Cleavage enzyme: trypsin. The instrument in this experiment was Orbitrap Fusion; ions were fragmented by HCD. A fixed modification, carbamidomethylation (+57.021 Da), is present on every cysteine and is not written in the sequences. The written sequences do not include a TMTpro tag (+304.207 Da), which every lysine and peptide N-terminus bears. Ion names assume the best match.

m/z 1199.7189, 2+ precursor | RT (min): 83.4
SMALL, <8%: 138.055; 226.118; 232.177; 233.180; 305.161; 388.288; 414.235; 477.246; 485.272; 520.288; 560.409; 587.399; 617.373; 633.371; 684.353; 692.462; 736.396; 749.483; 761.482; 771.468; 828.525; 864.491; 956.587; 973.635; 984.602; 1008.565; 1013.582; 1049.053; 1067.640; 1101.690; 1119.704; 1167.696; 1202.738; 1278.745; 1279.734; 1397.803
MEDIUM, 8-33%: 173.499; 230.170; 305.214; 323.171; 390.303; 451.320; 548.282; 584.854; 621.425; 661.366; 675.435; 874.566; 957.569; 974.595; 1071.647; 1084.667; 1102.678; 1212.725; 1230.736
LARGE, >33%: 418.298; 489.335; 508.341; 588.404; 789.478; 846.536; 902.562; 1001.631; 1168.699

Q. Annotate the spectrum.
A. internal-QP 226.118, tag ion 305.214, internal-QPP 323.171, a1 390.303, internal-VSNI 414.235, b1 418.298, y1 451.320, internal-PPQPG 477.246, b2 489.335, y2 508.341, internal-PPQPGA 548.282, a3 560.409, y9^2 584.854, b3 588.404, y3 621.425, b4 675.435, y4 692.462, y5 749.483, a5 761.482, b5-H2O 771.468, b5 789.478, y6 846.536, a6 874.566, b6 902.562, y7-NH3 957.569, a7 973.635, y7 974.595, b7-NH3 984.602, b7 1001.631, y8 1071.647, b8-H2O 1084.667, b8 1102.678, y9 1168.699, a9 1202.738, b9-H2O 1212.725, b9 1230.736, y10-NH3 1279.734, y11 1397.803

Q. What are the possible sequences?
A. IAVSNIVTQPPQPGAIGK
Conf.: very strong
Close rivals: none